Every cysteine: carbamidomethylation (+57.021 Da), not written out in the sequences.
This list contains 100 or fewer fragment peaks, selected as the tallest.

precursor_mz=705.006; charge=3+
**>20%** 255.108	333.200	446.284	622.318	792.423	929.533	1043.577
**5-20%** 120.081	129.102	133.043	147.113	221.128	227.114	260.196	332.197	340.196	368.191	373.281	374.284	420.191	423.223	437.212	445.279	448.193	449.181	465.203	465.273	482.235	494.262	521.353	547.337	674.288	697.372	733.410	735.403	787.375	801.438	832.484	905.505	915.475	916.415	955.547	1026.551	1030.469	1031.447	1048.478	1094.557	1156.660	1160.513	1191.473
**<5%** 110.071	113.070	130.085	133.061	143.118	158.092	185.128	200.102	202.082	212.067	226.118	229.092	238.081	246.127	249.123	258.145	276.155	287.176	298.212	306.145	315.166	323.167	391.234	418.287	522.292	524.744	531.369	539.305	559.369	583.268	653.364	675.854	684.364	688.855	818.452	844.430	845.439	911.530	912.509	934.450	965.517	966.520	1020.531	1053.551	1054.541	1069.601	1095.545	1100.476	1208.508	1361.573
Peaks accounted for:
110.07 → Imm-H
120.08 → Imm-F
129.10 → y1-H2O
130.09 → y1-NH3
133.04 → Imm-C(cam)
147.11 → y1
200.10 → internal GAA
258.15 → y2-H2O
276.16 → y2
423.22 → y3
448.19 → b4-H2O
449.18 → b4-NH3
494.26 → y4
524.74 → b9 2+
583.27 → internal PQLED
622.32 → y6
674.29 → b6-NH3
735.40 → y7
787.38 → b7-NH3
792.42 → y8
905.51 → y9
916.42 → b8-NH3
1030.47 → b9-H2O
1031.45 → b9-NH3
1048.48 → b9
1191.47 → b10-NH3
1208.51 → b10
1361.57 → b12-NH3
Sequences that fit: {"QEAHPQLEDCLGIGAAFEK": 0.99}
Modified residues: only the fixed ones; Theoretical neutral mass: 2111.9946 Da

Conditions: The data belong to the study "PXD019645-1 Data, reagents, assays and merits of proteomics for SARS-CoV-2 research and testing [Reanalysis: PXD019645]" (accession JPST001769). The sample was digested using trypsin. These spectra were measured on Orbitrap Fusion Lumos.